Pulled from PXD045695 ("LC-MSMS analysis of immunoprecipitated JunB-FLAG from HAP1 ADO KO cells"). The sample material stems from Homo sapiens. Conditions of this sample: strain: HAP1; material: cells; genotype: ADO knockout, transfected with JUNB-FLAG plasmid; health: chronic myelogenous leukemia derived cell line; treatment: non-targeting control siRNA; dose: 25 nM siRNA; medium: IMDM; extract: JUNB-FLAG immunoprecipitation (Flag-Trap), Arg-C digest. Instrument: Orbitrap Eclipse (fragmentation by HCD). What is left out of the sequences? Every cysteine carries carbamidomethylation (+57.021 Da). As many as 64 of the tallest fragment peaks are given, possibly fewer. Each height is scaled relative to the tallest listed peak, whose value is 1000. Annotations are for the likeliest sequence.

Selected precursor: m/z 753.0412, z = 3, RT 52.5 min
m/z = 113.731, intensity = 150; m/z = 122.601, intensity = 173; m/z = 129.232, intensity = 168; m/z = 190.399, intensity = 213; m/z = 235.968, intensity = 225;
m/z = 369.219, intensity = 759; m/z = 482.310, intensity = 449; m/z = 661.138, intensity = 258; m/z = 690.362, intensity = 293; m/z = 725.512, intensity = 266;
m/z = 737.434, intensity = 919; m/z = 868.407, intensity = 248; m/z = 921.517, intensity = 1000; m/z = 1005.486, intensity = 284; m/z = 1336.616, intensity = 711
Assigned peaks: 482.310 y4, 737.434 y7 +PAS, 369.219 y7²⁺, 921.517 y9 +PS, 690.362 b6, 1005.486 b9 +SLD, 1336.616 b12 +SED
Interpretation: TGRDLFSLDSEDPSPASPPLR - 0.90
PTMs: none; Theoretical neutral mass: 2256.1022 Da; Mass error: -0.2 ppm; Intensity explained: 72%; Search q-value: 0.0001; Precursor neutral mass: 2256.102 Da; Order taken from the database: T1-F6, S7-D9, S10-D12, P13-S14, P15-S17, P18-R21